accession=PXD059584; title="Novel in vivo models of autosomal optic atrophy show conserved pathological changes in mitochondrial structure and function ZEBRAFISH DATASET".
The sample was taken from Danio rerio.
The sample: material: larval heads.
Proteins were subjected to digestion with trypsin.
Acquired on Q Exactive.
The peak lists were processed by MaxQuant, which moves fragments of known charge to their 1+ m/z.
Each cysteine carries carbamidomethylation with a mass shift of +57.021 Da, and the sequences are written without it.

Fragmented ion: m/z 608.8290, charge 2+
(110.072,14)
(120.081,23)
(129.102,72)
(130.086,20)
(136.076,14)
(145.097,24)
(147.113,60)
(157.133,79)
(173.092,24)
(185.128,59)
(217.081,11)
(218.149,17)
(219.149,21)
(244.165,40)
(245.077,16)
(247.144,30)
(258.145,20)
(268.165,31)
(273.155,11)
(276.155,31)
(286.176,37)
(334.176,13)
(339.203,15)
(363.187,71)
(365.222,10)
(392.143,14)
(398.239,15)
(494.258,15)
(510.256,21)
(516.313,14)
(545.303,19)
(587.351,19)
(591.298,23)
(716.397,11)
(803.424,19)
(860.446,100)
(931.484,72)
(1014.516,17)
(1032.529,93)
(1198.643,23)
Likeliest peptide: ALTAGSEASGKPK, very strong
Modified residues: none
Molecular formula: C51H89N15O19
Bond coverage: 9 of 12
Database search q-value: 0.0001
Source protein: NADH dehydrogenase [ubiquinone] 1 alpha subcomplex subunit 7 (ndufa7, Q6DGM9)
Location: 75-87
Taxon: Danio rerio
Annotation:
m/z 129.102: y1-H2O
m/z 130.086: y1-NH3
m/z 145.097: TA-CO internal
m/z 147.113: y1
m/z 157.133: a2
m/z 173.092: TA internal
m/z 185.128: b2
m/z 217.081: SE internal
m/z 244.165: y2
m/z 268.165: b3-H2O
m/z 273.155: SGK internal
m/z 286.176: b3
m/z 339.203: b4-H2O
m/z 516.313: y5
m/z 587.351: y6
m/z 716.397: y7
m/z 803.424: y8
m/z 860.446: y9
m/z 931.484: y10
m/z 1014.516: y11-H2O
m/z 1032.529: y11